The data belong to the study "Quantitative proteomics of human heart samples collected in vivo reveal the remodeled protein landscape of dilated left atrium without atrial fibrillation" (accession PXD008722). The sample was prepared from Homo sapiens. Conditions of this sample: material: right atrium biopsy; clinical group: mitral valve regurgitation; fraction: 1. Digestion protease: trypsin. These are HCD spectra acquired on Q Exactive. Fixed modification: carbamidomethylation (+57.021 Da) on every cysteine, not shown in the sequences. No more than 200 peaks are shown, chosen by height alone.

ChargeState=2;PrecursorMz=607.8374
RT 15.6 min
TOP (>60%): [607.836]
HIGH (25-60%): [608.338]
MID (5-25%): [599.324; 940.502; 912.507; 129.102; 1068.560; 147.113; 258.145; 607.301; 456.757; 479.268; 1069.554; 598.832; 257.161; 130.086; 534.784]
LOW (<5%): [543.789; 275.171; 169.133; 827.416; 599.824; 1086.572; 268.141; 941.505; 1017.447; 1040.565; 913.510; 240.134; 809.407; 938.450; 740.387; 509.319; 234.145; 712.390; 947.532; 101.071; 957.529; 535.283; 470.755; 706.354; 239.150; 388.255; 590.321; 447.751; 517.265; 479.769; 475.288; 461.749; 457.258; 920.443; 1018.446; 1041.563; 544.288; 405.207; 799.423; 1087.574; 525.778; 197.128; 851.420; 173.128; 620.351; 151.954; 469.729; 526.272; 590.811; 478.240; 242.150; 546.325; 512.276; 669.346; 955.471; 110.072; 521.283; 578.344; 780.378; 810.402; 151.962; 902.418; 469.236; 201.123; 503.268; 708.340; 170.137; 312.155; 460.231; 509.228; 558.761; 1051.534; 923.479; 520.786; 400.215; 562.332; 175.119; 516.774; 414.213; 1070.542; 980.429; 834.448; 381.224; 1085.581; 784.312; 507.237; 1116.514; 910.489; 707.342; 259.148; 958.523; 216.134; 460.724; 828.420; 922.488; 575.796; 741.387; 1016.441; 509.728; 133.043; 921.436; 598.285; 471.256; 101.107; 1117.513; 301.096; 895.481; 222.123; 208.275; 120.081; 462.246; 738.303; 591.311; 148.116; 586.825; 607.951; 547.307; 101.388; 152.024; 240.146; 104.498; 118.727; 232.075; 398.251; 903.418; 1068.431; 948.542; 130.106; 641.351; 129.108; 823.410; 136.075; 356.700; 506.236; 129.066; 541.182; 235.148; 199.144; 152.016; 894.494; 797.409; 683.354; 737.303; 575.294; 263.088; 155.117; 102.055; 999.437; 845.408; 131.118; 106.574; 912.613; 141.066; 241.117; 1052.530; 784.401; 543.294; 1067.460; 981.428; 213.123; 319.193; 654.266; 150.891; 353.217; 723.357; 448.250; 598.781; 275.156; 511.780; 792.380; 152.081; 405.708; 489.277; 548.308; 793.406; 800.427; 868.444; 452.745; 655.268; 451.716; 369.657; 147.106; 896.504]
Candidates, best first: {"[Gln->pyro-Glu]-QRLKCASLQK": "99%"}
PTMs: cyclisation to pyroglutamate on the N-terminus
Chemical formula: C51H91N17O15S
Calculated mass: 1213.6601 Da
Share of listed intensity explained: 72%
Bonds covered: 8 of 9
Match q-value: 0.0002
Protein: Albumin (ALB, P02768)
Position in protein: 220-229
Observed mass: 1213.660 Da
Matched peaks: 101.071 -> Q immonium; 101.107 -> K immonium; 129.102 -> y1-H2O; 130.086 -> y1-NH3; 130.106 -> y1-H2O 13C; 133.043 -> C(cam) immonium; 147.113 -> y1; 148.116 -> y1 13C; 173.128 -> int SL-CO; 201.123 -> int SL; 232.075 -> int CA; 240.146 -> a2; 242.150 -> int LQ; 257.161 -> y2-H2O; 258.145 -> y2-NH3; 259.148 -> y2-NH3 13C; 268.141 -> b2; 275.171 -> y2; 381.224 -> b3; 388.255 -> y3; 405.207 -> b7-H2O++; 405.708 -> b7-H2O++ 13C; 414.213 -> b7++; 461.749 -> b8-H2O++; 462.246 -> b8-H2O++ 13C; 470.755 -> b8++; 471.256 -> b8++ 13C; 475.288 -> y4; 509.319 -> b4; 525.778 -> b9-H2O++; 526.272 -> b9-NH3++; 534.784 -> b9++; 535.283 -> b9++ 13C; 546.325 -> y5; 598.832 -> precursor-H2O++; 599.324 -> precursor-NH3++; 599.824 -> precursor-NH3++ 13C; 607.836 -> precursor++; 608.338 -> precursor++ 13C; 641.351 -> a5; 669.346 -> b5; 706.354 -> y6; 712.390 -> a6; 723.357 -> b6-NH3; 740.387 -> b6; 741.387 -> b6 13C; 799.423 -> a7; 800.427 -> a7 13C; 809.407 -> b7-H2O; 827.416 -> b7; 828.420 -> b7 13C; 834.448 -> y7; 912.507 -> a8; 913.510 -> a8 13C; 922.488 -> b8-H2O; 923.479 -> b8-NH3; 940.502 -> b8; 941.505 -> b8 13C; 947.532 -> y8; 948.542 -> y8 13C; 1040.565 -> a9; 1041.563 -> a9 13C; 1051.534 -> b9-NH3; 1052.530 -> b9-NH3 13C; 1068.560 -> b9; 1069.554 -> b9 13C